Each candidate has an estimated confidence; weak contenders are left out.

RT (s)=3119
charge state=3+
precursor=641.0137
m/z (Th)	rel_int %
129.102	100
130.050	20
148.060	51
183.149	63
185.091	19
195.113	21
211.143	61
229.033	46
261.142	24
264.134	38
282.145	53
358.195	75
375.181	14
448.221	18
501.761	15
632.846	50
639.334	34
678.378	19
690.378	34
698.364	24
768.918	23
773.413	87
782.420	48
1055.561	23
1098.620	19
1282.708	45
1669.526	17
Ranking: {"KVSPSKSPSLSPSPPSPLE": "90%"}
Monoisotopic mass: 1920.0204 Da
Intensity explained: 65%
Cleavages seen: 6 of 18
Protein match: Microtubule-associated protein 1B (MAP1B, P46821)
Taxon: Homo sapiens
Neutral mass: 1920.019 Da
Labelled peaks:
148.060 → y1
261.142 → y2
358.195 → y3
639.334 → y6
1098.620 → b11
1282.708 → b13
690.378 → b14²⁺
782.420 → b16²⁺
130.050 → y1-H2O
211.143 → b2-NH3
632.846 → b13-H2O²⁺
773.413 → b16-H2O²⁺
185.091 → internal-SP
195.113 → internal-PP
264.134 → internal-PSP-H2O
282.145 → internal-PSP

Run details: Species of origin: Homo sapiens. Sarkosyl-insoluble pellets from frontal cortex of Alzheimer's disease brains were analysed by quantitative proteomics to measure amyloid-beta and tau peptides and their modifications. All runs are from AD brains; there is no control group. Sample details: material: frontal cortex; clinical group: Alzheimer's disease. Proteolysis: Lys-N. The spectra come from Orbitrap Eclipse, and fragmentation was by HCD.